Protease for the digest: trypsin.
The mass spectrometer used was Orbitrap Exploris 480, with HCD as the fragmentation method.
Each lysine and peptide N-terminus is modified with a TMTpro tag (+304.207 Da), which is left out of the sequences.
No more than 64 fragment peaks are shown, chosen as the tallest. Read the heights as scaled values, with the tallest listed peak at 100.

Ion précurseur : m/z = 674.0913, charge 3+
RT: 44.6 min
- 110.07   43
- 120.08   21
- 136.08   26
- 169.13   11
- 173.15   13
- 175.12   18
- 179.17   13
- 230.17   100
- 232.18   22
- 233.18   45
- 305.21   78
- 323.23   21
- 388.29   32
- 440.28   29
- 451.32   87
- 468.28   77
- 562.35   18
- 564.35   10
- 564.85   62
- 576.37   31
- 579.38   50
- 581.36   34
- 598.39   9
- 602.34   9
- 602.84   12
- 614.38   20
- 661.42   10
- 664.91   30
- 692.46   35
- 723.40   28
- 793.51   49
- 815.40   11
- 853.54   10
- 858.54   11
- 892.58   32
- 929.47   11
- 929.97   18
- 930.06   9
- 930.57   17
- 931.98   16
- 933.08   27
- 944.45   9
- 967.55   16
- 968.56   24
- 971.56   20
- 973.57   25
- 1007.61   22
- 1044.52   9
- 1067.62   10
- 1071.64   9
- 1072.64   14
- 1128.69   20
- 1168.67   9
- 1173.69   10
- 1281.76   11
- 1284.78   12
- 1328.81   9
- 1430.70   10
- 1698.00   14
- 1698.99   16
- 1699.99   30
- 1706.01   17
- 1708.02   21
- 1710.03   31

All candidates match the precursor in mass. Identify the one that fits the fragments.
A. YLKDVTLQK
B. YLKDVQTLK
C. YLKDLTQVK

(A)
The matched b and y ions number 13 for A, 9 for B and 7 for C.

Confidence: almost certain
Ions assigned:
  451.32 y1
  579.38 y2
  692.46 y3
  793.51 y4
  892.58 y5
  1007.61 y6
  468.28 b1
  581.36 b2
  1128.69 b4
  564.85 b4^2
  614.38 b5^2
  1328.81 b6
  664.91 b6^2
  562.35 y2-NH3
  440.28 a1
  661.42 int(LKD)
  136.08 immonium Y
  305.21 intact tag